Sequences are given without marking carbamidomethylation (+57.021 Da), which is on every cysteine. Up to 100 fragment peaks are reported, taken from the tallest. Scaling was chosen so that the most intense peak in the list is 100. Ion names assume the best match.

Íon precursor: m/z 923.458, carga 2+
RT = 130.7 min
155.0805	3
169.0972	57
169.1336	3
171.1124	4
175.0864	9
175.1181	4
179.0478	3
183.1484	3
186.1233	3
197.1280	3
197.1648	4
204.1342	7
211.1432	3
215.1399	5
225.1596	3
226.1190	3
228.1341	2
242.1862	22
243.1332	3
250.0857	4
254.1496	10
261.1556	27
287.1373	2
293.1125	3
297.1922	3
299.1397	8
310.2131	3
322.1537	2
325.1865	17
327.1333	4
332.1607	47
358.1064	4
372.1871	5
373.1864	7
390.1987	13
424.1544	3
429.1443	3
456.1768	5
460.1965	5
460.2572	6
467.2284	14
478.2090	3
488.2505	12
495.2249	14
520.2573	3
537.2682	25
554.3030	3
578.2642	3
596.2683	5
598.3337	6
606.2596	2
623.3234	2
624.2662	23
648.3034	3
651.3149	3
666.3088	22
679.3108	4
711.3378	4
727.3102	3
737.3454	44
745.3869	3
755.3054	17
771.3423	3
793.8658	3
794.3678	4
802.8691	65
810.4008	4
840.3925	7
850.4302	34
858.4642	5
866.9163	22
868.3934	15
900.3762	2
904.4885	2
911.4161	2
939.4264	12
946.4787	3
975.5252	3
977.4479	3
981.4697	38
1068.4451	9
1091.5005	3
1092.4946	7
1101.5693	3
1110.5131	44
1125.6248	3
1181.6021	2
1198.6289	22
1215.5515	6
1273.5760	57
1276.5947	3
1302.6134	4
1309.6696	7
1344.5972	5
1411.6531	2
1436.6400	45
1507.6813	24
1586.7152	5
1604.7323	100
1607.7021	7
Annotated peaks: y2 +GK at 204.1342 | y3 +G at 261.1556 | y4 +E at 390.1987 | y5 +F at 537.2682 | y6 +E at 666.3088 | y7 +A at 737.3454 | y8 +L at 850.4302 | y9 +M at 981.4697 | y10 +E at 1110.5131 | y11 +Y at 1273.5760 | y12 +Y at 1436.6400 | y13 +A at 1507.6813 | y14 +P at 1604.7323 | y14++ at 802.8691 | y15++ +K at 866.9163 | b2 +IK at 242.1862 | y2-H2O at 186.1233 | y4-H2O at 372.1871 | y6-H2O at 648.3034 | y10-H2O at 1092.4946 | y14-H2O at 1586.7152 | y14-H2O++ at 793.8658 | b2-NH3 at 225.1596 | int(PA) at 169.0972 | int(YE) at 293.1125 | int(KPA) at 297.1922 | int(YY-CO) at 299.1397 | int(YY) at 327.1333 | int(PAY) at 332.1607 | int(YEM) at 424.1544 | int(YYE) at 456.1768 | int(KPAY) at 460.2572 | int(PAYY) at 495.2249 | int(PAYYE) at 624.2662 | int(PAYYEM) at 755.3054 | y14-H2O++ iso1 at 794.3678
Top candidate: IKPAYYEMLAEFEGGK (0.99)
Mods: none
Formula: C86H128N18O25S
Calculated mass: 1844.9019 Da
Backbone bonds with an ion: 14 of 15
Protein match: Large ribosomal subunit protein bL31 (rpmE, P58413)
Position in protein: 50-65
Species: Aquifex aeolicus
Order taken from the database: G15-K16

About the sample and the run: Origin (species): Aquifex aeolicus. Recorded for this sample: strain: VF5; material: cells; medium: SME mineral medium with thiosulfate under H2/CO2; time: late exponential phase; extract: total protein extract (5% SDS), S-Trap digestion. Digest: trypsin. Measured on Q Exactive (HCD).